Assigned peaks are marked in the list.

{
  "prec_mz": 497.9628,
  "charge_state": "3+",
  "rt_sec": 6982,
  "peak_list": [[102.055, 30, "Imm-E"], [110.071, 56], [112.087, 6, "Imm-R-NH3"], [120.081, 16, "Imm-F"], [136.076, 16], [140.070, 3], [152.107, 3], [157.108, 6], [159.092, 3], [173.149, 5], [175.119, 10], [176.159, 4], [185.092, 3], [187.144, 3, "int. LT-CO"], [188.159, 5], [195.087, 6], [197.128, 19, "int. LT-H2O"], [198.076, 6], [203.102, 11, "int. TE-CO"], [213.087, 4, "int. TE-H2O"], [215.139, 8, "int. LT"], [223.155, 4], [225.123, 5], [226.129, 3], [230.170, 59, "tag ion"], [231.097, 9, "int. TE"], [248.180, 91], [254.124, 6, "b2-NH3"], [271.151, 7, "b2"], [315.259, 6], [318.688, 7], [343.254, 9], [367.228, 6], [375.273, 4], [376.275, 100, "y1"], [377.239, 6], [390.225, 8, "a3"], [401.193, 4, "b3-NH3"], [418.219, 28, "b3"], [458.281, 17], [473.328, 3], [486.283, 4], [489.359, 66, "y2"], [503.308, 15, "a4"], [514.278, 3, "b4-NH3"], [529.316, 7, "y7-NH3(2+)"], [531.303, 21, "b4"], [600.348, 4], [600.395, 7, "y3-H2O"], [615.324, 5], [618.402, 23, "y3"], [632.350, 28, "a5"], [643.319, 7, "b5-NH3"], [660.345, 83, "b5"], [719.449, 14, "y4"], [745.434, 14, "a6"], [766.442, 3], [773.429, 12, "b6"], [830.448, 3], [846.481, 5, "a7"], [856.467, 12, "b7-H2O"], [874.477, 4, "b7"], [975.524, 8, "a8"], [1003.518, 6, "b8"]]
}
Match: RNFLELTELK[+229.1629] 99%
Chemical formula: C65[13C]4H115N16[15N]O19 | Calculated monoisotopic mass: 1490.8660 Da | Precursor error: +0.4 ppm | Backbone bonds with an ion: 8 of 9 | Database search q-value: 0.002 | Species: Mus musculus | Observed mass: 1490.867 Da | Order not shown by the fragments: R1-N2

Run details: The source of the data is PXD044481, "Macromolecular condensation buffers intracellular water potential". Origin (species): Mus musculus. The sample: material: primary lung fibroblasts; tmt channels: control, hypoosmotic, hyperosmotic, low temperature, high temperature (duplicates) mixed in one run. The proteins had been digested by trypsin. Instrument = Q Exactive; fragmentation = HCD.